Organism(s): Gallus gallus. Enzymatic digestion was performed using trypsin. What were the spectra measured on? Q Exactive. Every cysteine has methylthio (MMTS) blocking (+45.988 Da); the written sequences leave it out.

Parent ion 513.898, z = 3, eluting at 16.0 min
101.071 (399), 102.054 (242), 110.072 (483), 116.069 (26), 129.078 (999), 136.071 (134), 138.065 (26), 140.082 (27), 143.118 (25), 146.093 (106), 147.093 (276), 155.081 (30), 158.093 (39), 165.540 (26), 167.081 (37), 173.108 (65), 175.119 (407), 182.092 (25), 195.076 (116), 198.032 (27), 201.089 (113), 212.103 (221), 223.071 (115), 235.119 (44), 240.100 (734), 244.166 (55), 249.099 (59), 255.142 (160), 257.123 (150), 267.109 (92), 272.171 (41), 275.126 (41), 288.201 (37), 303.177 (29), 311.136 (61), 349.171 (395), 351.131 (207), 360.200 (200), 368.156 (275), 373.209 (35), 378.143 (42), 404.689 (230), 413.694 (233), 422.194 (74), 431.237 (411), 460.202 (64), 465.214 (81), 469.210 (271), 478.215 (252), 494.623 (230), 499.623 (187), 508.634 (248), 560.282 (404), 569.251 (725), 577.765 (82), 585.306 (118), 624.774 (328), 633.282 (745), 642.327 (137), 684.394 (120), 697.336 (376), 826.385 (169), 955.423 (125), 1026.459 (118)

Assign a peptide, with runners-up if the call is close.
EQQQAEEHEAGQR
P(correct): 99%
Not ruled out: n/a

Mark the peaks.
633.282 (y11-NH3++), 240.100 (b2-H2O+), 569.251 (y10-NH3++), 110.072 (H immonium), 431.237 (y4+), 175.119 (y1+), 560.282 (y5+), 101.071 (Q immonium), 349.171 (y6++), 697.336 (y6+), 368.156 (b3-H2O+), 469.210 (y8-H2O++), 478.215 (y8++), 102.054 (a1+), 413.694 (y7++), 404.689 (y7-H2O++), 360.200 (y3+), 826.385 (y7+), 257.123 (internal QQ), 955.423 (y8+), 1026.459 (y9+), 201.089 (internal AE), 267.109 (internal EH), 577.765 (y10++), 249.099 (internal EH-H2O), 158.093 (y1-NH3+), 303.177 (y2+)

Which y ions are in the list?
y1, y2, y3, y4, y5, y6, y7, y8, y9 and y10.